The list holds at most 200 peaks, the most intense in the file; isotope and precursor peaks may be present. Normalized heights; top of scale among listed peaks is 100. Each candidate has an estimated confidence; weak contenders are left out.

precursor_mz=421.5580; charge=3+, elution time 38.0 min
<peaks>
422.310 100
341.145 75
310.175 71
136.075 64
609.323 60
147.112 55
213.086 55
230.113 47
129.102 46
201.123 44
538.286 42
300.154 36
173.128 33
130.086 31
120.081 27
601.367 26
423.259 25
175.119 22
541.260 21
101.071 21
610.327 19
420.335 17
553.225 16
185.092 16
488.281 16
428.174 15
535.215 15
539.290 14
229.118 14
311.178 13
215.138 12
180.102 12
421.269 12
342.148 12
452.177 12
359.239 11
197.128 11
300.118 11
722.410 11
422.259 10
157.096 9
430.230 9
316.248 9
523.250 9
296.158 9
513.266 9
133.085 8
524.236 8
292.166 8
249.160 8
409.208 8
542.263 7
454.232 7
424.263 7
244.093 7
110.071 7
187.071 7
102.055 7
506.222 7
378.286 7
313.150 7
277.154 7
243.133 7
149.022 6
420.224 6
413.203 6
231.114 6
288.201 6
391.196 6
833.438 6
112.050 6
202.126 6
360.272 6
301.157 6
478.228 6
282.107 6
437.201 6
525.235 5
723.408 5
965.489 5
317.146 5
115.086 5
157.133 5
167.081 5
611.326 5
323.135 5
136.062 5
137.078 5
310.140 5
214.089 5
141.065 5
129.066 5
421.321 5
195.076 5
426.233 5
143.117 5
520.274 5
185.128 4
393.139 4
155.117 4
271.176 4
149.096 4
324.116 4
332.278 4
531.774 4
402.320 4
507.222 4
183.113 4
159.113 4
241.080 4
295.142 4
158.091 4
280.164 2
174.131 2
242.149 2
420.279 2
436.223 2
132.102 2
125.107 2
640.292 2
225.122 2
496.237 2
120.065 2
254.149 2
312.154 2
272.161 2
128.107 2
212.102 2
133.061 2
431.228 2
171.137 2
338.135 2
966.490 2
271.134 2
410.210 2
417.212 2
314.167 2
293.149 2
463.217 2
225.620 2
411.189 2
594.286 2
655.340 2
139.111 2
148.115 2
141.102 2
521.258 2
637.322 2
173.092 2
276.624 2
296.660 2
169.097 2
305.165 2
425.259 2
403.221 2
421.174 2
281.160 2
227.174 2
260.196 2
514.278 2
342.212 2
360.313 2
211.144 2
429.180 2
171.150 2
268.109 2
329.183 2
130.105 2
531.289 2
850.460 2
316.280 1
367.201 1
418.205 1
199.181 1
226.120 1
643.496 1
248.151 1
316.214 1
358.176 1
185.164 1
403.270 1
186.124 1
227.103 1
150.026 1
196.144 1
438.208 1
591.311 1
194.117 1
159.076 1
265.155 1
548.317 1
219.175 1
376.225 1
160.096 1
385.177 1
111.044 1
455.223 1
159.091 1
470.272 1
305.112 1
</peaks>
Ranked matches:
1. ISPDQLADLYK - high, 99%
Modifications: none; Error: -2.6 ppm; Bond coverage: 9 of 10; Protein: Alpha-enolase (ENO1, P06733); Position in protein: 271-281
Assigned peaks:
y1 147.112
y2 310.175
y3 423.259
y4 538.286
y5 609.323
y5 2+ 305.165
y6 722.410
y7 850.460
y8 965.489
y9 2+ 531.774
b2 201.123
b4 413.203
b5 541.260
y1-H2O 129.102
y1-NH3 130.086
y2-H2O 292.166
y2-NH3 293.149
y4-H2O 520.274
y4-NH3 521.258
y5-H2O 591.311
y5-H2O 2+ 296.158
y7-NH3 833.438
b2-H2O 183.113
b3-H2O 280.164
b5-H2O 523.250
b5-NH3 524.236
b6-NH3 637.322
a2 173.128
a5 513.266
int(SPD-H2O) 282.107
int(SPD) 300.118
int(LAD) 300.154
int(PDQ) 341.145
int(SPDQ) 428.174
int(ADLY) 463.217
int(PDQLAD) 640.292
imm(Q) 101.071
imm(Y) 136.075
y1-H2O M+1 130.105
imm(Y) M+1 137.078
y1 M+1 148.115
a2 M+1 174.131
b2 M+1 202.126
y5-H2O 2+ M+1 296.660
int(LAD) M+1 301.157
y2 M+1 311.178
int(PDQ) M+1 342.148
y3 M+1 424.263
int(SPDQ) M+1 429.180
b5-NH3 M+1 525.235
y4 M+1 539.290
b5 M+1 542.263
y5 M+1 610.327
y5 M+2 611.326
y6 M+1 723.408
y8 M+1 966.490

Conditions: Sample source (organism): Homo sapiens. Precursors were fragmented using HCD.